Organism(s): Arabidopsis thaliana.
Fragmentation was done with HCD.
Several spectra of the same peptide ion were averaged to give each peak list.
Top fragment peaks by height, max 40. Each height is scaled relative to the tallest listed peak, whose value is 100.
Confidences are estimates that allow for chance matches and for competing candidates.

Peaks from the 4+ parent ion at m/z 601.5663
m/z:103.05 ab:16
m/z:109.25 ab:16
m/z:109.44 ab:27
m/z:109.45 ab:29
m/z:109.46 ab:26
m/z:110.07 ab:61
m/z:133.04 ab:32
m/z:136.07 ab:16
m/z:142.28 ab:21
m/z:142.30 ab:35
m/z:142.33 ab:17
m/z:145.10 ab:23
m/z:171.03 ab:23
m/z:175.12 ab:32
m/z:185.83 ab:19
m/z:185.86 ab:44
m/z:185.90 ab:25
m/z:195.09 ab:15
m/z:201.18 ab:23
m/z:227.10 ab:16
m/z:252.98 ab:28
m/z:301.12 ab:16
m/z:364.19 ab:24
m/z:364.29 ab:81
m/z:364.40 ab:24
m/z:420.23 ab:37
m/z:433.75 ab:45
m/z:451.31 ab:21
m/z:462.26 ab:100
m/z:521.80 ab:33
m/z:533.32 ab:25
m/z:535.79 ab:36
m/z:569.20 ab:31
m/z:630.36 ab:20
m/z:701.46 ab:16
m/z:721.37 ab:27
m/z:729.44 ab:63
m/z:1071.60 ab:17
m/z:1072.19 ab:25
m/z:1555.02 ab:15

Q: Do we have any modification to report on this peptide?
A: Yes, namely an iTRAQ 8-plex tag on the N-terminus and carbamidomethylation on C11.

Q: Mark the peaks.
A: 175.12 -> y1 +R | 721.37 -> y6 | 420.23 -> b1 +(itraq8)-D | 533.32 -> b2 +L | 630.36 -> b3 +P | 729.44 -> b4 +V | 433.75 -> b5 2+ +H | 462.26 -> b6 2+ +G | 535.79 -> b7 2+ +F | 301.12 -> int. NGE | 110.07 -> imm. H | 133.04 -> imm. C(cam)

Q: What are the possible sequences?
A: (itraq8)-DLPVHGFLPEC(cam)LNGEFVR
P(correct): 0.99
Runners-up: none in contention

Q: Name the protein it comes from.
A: Carotenoid 9,10(9',10')-cleavage dioxygenase 1 (CCD1, O65572), residues 64 to 81.